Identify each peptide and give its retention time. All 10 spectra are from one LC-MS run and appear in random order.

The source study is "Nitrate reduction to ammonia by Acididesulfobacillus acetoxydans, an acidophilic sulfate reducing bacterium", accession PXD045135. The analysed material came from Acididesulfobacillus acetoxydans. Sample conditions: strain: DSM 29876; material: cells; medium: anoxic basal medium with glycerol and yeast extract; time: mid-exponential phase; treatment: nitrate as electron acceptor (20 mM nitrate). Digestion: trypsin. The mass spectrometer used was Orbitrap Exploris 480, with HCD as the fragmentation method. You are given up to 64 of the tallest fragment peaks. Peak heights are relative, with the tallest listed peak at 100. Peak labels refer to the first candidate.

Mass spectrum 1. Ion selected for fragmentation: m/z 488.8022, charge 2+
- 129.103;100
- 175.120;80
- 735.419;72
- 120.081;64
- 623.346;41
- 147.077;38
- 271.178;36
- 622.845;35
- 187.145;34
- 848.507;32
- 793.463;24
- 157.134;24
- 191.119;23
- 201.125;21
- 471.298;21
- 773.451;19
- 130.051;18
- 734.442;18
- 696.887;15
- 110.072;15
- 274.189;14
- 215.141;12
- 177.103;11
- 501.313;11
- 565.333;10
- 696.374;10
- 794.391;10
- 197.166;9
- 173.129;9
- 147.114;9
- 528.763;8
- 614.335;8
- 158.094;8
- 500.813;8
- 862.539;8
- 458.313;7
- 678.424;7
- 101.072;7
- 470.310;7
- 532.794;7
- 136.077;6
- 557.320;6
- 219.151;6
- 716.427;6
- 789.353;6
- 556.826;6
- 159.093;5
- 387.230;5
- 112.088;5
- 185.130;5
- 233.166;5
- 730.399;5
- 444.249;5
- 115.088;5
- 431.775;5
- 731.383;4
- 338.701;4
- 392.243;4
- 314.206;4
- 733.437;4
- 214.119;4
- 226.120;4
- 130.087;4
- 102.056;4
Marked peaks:
175.120: y1
458.313: y4
735.419: y7
848.507: y8
158.094: y1-NH3
271.178: y2-NH3
112.088: imm(R-NH3)
136.077: imm(Y)
First choice: KIGGYGLIR - 98%
Recorded at 15.8 min

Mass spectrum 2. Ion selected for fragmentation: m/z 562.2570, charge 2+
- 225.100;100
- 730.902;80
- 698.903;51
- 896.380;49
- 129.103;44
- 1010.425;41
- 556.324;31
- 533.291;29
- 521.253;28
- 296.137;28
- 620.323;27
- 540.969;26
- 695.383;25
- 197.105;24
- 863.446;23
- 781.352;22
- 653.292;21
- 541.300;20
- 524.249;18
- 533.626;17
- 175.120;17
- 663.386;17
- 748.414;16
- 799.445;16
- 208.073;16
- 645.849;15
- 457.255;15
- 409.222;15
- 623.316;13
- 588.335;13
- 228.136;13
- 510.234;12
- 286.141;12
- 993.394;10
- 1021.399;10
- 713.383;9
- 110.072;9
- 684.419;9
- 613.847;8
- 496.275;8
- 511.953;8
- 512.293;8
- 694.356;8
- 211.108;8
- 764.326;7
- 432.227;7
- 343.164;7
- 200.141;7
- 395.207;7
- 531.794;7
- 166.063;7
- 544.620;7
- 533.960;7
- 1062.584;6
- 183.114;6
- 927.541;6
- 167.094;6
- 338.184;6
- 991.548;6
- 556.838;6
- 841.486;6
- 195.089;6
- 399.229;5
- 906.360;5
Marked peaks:
175.120: y1
338.184: y2
409.222: y3
524.249: y4
653.292: y5
781.352: y6
896.380: y7
1010.425: y8
228.136: b2
343.164: b3
764.326: y6-NH3
993.394: y8-NH3
211.108: b2-NH3
200.141: a2
First choice: INDQEDAYR - 99%
Likely co-fragmented peptide: SHAVDLAKDKVAM[Oxidation]QR, charge 3, m/z 562.30; its peaks: b2 225.100, b3 296.137, b4 395.207, b5 510.234, y4 521.253, y5 620.323, b6 623.316, b7 694.356, y6 748.414, y7 863.446, y8 991.548, y9 1062.584
Recorded at 8.9 min

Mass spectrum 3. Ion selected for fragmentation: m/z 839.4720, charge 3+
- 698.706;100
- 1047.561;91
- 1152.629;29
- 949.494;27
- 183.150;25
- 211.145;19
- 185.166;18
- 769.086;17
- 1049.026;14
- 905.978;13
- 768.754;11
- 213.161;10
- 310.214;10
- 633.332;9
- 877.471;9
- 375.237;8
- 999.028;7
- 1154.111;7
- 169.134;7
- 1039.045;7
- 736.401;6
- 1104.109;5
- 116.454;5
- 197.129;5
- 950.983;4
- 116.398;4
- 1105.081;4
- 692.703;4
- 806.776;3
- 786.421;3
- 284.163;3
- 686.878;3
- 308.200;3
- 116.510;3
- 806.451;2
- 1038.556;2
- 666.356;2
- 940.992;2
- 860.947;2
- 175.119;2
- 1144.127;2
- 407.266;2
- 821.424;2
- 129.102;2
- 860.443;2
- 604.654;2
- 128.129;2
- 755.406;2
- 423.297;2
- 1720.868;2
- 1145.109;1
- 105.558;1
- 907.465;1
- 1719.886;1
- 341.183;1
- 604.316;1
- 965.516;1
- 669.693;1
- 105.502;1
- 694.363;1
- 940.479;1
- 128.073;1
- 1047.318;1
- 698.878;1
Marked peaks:
175.119: y1
375.237: y3
786.421: y8
686.878: y13++
755.406: y14++
877.471: y16++
905.978: y17++
949.494: y18++
999.028: y19++
1047.561: y20++
1104.109: y21++
736.401: y21+++
1152.629: y22++
768.754: y22+++
806.451: y23+++
213.161: b2
310.214: b3
423.297: b4
940.479: y18-H2O++
940.992: y18-NH3++
1038.556: y20-H2O++
1039.045: y20-NH3++
1144.127: y22-NH3++
185.166: a2
169.134: internal PV-CO
183.150: internal IP-CO
197.129: internal PV
211.145: internal IP
284.163: internal PVS
308.200: internal PLP
341.183: internal PVSG
407.266: internal PLPV
769.086: y22+++ M+1
First choice: VIPLPVSGPFHSVLMRPAAGDLSR - 99%
Recorded at 31.3 min

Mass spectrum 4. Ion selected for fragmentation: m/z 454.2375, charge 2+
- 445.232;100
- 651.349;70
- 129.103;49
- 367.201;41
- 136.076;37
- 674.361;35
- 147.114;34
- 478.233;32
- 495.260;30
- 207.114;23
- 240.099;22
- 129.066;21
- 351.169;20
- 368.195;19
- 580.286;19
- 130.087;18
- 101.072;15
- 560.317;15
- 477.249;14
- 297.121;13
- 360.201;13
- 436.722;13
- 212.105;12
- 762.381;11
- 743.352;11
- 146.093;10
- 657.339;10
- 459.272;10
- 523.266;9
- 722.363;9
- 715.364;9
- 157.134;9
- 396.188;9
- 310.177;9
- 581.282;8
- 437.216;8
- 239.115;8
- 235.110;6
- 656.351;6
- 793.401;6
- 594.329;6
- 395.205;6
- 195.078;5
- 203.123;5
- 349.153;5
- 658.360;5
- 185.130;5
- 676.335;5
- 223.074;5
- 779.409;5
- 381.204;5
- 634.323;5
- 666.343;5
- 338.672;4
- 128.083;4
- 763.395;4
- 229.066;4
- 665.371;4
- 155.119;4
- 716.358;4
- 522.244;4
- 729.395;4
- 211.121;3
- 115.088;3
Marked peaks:
147.114: y1
310.177: y2
367.201: y3
495.260: y4
594.329: y5
651.349: y6
779.409: y7
129.103: y1-H2O
130.087: y1-NH3
477.249: y4-H2O
478.233: y4-NH3
634.323: y6-NH3
762.381: y7-NH3
239.115: b2-H2O
240.099: b2-NH3
297.121: b3-NH3
395.205: b4-H2O
396.188: b4-NH3
523.266: b5-H2O
580.286: b6-H2O
743.352: b7-H2O
101.072: a1
445.232: precursor-H2O++
349.153: internal QGY
136.076: imm(Y)
First choice: QQGVQGYK - 99%
Recorded at 6.1 min

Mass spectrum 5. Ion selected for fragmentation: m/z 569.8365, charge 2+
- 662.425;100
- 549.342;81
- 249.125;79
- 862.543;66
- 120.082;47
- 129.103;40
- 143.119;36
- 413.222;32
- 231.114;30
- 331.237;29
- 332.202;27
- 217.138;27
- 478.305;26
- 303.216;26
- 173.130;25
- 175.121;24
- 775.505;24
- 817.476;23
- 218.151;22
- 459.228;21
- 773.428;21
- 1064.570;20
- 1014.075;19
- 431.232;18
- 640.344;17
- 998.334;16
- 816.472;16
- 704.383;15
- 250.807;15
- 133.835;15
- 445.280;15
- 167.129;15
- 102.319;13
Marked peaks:
218.151: y2
331.237: y3
478.305: y4
549.342: y5
662.425: y6
775.505: y7
862.543: y8
129.103: y1-H2O
459.228: b4-H2O
249.125: a2
445.280: internal LLAF
120.082: imm(F)
First choice: EFSLLAFLAK - 90%
Recorded at 47.7 min

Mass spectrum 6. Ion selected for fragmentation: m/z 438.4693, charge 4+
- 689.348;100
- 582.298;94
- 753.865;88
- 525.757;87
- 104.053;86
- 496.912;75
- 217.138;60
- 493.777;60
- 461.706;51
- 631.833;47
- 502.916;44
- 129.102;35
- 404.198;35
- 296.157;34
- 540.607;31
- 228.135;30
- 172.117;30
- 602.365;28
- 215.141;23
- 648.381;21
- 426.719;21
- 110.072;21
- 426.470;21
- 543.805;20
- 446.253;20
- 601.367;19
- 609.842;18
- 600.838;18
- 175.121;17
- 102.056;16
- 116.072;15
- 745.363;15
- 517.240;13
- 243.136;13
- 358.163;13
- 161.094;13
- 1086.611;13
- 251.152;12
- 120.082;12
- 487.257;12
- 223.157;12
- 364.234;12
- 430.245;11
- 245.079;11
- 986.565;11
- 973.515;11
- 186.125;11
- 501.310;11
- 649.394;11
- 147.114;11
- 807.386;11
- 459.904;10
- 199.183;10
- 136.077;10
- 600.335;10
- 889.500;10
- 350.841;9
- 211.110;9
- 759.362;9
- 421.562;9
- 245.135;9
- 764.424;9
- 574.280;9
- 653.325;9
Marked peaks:
175.121: y1
296.157: y4++
807.386: y6
404.198: y6++
461.706: y7++
525.757: y8++
350.841: y8+++
582.298: y9++
631.833: y10++
421.562: y10+++
689.348: y11++
459.904: y11+++
753.865: y12++
502.916: y12+++
540.607: y13+++
245.135: b2
574.280: y4-NH3
517.240: y8-NH3++
745.363: y12-NH3++
217.138: a2
215.141: internal IE-CO
243.136: internal IE
245.079: internal ED
358.163: internal IED
102.056: imm(E)
104.053: imm(M)
First choice: MIEDVLKDSEERMR - 99%
Recorded at 24.0 min

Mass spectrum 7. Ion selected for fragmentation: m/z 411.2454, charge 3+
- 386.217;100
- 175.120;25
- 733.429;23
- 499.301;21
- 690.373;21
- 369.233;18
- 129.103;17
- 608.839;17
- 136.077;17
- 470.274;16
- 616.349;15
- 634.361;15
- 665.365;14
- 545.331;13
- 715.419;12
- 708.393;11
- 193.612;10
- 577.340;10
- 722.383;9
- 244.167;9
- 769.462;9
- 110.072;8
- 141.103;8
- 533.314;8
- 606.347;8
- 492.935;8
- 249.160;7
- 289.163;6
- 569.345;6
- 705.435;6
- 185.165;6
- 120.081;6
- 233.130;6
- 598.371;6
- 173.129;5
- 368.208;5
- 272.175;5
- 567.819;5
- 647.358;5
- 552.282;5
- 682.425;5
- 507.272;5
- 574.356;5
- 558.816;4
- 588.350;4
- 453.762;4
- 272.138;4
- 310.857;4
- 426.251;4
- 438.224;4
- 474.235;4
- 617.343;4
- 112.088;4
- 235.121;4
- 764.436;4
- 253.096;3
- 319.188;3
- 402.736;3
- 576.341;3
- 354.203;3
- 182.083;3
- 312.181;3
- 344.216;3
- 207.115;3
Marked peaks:
175.120: y1
289.163: y2
386.217: y3
193.612: y3++
499.301: y4
598.371: y5
533.314: b5
634.361: b6
733.429: b7
272.138: y2-NH3
368.208: y3-H2O
616.349: b6-H2O
715.419: b7-H2O
705.435: a7
112.088: imm(R-NH3)
136.077: imm(Y)
First choice: KLYGATVIPNR - 99%
Likely co-fragmented peptide: VLDHSLVTPPR, charge 3, m/z 411.90; its peaks: y2 272.175, y4 470.274, b5 552.282, y5 569.345, b6 665.365, y6 682.425, b7 764.436, y7 769.462
Recorded at 14.5 min

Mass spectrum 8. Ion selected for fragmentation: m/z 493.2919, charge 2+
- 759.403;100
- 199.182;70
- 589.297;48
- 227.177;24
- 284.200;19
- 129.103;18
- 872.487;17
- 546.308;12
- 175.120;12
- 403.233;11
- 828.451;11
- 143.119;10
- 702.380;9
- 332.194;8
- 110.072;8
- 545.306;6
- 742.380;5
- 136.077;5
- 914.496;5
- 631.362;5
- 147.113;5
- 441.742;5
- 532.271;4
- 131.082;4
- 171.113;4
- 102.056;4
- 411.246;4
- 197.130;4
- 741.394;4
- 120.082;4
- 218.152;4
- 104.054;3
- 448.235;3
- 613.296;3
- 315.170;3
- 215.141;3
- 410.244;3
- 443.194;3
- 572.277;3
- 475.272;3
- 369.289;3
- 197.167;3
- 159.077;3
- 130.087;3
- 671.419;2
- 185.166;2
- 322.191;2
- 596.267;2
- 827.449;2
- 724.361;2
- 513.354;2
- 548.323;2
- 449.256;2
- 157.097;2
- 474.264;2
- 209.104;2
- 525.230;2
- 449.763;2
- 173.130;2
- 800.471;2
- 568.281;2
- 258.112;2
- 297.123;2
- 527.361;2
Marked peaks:
147.113: y1
218.152: y2
332.194: y3
403.233: y4
532.271: y5
589.297: y6
702.380: y7
759.403: y8
872.487: y9
227.177: b2
284.200: b3
129.103: y1-H2O
130.087: y1-NH3
315.170: y3-NH3
572.277: y6-NH3
741.394: y8-H2O
742.380: y8-NH3
199.182: a2
143.119: internal LG-CO
171.113: internal LG
258.112: internal GEA
102.056: imm(E)
First choice: LLGIGEANAK - 99%
Recorded at 18.5 min

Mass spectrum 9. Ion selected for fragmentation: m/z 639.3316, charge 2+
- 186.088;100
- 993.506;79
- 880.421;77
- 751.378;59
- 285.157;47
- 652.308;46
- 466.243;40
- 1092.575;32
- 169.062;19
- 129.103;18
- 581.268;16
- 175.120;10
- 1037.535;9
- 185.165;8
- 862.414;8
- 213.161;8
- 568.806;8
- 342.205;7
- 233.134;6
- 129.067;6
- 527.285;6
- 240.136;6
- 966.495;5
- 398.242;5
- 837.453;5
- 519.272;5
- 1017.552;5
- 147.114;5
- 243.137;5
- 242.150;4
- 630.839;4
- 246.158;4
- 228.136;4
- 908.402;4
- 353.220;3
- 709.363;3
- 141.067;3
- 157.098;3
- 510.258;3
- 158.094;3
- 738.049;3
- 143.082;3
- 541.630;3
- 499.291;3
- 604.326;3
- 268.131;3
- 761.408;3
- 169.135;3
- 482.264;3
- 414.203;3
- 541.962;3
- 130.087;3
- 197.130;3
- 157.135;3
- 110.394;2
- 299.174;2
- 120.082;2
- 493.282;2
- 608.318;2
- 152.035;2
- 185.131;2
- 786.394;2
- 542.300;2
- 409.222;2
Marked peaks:
175.120: y1
246.158: y2
409.222: y3
466.243: y4
581.268: y5
652.308: y6
751.378: y7
880.421: y8
993.506: y9
1092.575: y10
186.088: b2
285.157: b3
398.242: b4
527.285: b5
862.414: y8-H2O
169.062: b2-NH3
268.131: b3-NH3
510.258: b5-NH3
158.094: a2
499.291: a5
185.165: internal VL-CO
213.161: internal VL
228.136: internal QV
243.137: internal LE
342.205: internal VLE
First choice: GQVLEVADGYAR - 99%
Recorded at 20.8 min

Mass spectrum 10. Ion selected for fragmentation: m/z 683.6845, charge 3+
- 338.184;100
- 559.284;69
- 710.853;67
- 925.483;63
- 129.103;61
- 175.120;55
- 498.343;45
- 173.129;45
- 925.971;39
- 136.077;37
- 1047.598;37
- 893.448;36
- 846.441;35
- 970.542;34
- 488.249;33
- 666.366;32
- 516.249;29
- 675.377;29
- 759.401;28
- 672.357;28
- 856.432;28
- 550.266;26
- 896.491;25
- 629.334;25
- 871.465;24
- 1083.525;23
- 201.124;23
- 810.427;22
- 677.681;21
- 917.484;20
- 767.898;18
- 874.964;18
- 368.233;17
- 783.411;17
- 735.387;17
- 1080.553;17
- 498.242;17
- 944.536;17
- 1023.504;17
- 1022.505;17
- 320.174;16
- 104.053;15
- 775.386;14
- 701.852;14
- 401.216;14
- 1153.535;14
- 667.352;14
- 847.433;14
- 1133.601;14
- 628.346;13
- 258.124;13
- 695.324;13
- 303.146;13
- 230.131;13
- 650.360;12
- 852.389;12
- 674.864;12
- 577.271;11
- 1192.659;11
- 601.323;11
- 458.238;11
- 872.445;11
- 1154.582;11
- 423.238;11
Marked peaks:
175.120: y1
338.184: y2
550.266: y4
735.387: y6
893.448: y8
1022.505: y9
1153.535: y10
577.271: y10++
710.853: y13++
516.249: b4
629.334: b5
783.411: b7
896.491: b8
856.432: b16++
320.174: y2-H2O
701.852: y13-H2O++
498.242: b4-H2O
847.433: b16-H2O++
677.681: precursor-H2O+++
104.053: imm(M)
136.077: imm(Y)
1023.504: y9 M+1
First choice: [Gln->pyro-Glu]-QFKEIPGIMEGTGKPDYR - 90%
Likely co-fragmented peptide: SLTEANRVVYASSLASPER, charge 3, m/z 684.03; its peaks: b2 201.124, y3 401.216, y4 488.249, y5 559.284, y7 759.401, y8 846.441, b8 871.465, b9 970.542, b10 1133.601
Recorded at 21.5 min